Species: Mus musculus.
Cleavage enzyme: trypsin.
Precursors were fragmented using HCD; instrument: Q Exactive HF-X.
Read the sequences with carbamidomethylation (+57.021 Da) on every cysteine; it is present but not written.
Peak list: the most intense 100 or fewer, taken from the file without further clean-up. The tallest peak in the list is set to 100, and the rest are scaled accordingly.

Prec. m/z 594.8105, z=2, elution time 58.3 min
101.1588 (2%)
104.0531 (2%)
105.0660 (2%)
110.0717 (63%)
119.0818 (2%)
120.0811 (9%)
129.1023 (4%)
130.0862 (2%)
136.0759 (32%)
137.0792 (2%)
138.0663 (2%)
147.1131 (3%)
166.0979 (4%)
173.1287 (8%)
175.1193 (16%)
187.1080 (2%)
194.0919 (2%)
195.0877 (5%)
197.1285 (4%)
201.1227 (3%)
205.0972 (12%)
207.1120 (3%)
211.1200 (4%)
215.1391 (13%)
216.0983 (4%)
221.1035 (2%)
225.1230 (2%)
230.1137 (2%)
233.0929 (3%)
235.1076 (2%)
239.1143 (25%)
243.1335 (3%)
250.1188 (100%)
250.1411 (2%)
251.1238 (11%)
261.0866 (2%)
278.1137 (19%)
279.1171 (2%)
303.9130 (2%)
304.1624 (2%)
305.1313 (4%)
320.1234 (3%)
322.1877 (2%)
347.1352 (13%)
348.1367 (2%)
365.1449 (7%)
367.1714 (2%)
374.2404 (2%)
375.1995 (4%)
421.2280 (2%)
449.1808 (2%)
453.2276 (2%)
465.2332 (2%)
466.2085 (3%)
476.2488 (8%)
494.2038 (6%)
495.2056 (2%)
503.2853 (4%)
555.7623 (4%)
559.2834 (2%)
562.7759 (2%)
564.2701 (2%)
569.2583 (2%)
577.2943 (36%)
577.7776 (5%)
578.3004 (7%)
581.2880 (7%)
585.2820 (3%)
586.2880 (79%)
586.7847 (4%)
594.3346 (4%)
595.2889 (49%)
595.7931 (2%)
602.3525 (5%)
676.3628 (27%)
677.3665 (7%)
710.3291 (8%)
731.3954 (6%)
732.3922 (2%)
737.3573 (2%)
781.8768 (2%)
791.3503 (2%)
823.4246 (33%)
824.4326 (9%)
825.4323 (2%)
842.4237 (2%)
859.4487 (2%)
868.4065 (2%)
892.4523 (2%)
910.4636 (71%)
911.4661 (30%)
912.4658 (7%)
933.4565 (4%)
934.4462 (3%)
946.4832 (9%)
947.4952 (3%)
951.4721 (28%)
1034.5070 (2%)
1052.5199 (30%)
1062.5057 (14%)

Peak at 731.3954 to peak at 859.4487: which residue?
The gap amounts to 128.0533; the matching residue is glutamine (Q) at residue mass 128.0586.

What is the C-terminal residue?
Lysine, K.

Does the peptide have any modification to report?
No, there is none to report.

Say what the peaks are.
y1 147.11, y3 374.24, y4 503.29, y5 602.35, y6 731.40, y7 859.45, y8 946.48, b2 243.13, y1-H2O 129.10, y1-NH3 130.09, y7-NH3 842.42, y7-H2O 2+ 421.23, y8-NH3 2+ 465.23, b2-H2O 225.12, b5-H2O 569.26, a2 215.14, p-NH3 2+ 586.29, p-NH3 2+ isotope 586.78, y6 isotope 732.39

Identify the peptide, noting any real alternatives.
ELSQEVENLK
P(correct): 99%
Likely also present: HTQLEQMFR [z=2] - y1 175.12, b2 239.11, y2 322.19, b3 367.17, y3 453.23, y4 581.29, y5 710.33, b6 737.36, y7 951.47, y8 1052.52